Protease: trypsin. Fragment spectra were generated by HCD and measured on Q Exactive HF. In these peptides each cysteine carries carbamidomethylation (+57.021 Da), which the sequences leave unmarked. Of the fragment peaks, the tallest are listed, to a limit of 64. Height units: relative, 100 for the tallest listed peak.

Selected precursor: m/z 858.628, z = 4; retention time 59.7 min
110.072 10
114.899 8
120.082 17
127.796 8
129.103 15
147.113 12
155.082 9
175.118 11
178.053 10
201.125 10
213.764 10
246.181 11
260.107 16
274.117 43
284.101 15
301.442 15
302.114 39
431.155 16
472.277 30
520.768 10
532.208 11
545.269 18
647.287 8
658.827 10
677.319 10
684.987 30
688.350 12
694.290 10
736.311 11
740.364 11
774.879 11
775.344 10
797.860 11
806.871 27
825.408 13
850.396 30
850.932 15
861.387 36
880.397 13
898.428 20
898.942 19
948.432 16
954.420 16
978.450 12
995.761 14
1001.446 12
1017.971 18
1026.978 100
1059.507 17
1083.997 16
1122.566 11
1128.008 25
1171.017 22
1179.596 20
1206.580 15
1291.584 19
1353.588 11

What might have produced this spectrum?
#1 N(+0.98)WETGFGGPGSSSNPCSQTYHGPSIHSEPEVK [98%]

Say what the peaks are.
Imm-H 110.07, Imm-F 120.08, y1-H2O 129.10, y1 147.11, int(GP) 155.08, int(SI) 201.13, y2 246.18, a2 274.12, b2-H2O 284.10, b2 302.11, b3 431.16, y4 472.28, b4 532.21, y12++ 658.83, y18+++ 684.99, y6 688.35, y13++ 740.36, y7 825.41, y24+++ 861.39, y25+++ 880.40, y16++ 898.43, y27+++ 948.43, y17++ 978.45, y18-H2O++ 1017.97, y18++ 1026.98, y19++ 1084.00, y10 1122.57, y21++ 1171.02, y11 1179.60, y24++ 1291.58

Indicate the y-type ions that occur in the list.
y1, y2, y4, y6, y7, y10, y11, y12, y13, y16, y17, y18, y19, y21, y24, y25 and y27.

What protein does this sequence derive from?
Carboxypeptidase A1 (cpa1, Q4VBJ2), residues 255 to 286.

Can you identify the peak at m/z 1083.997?
m/z 1083.997 = y19++; the last 19 residues (NPCSQTYHGPSIHSEPEVK), charge 2+.

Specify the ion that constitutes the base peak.
It is y18++ at m/z 1026.978: the last 18 residues (PCSQTYHGPSIHSEPEVK), charge 2+.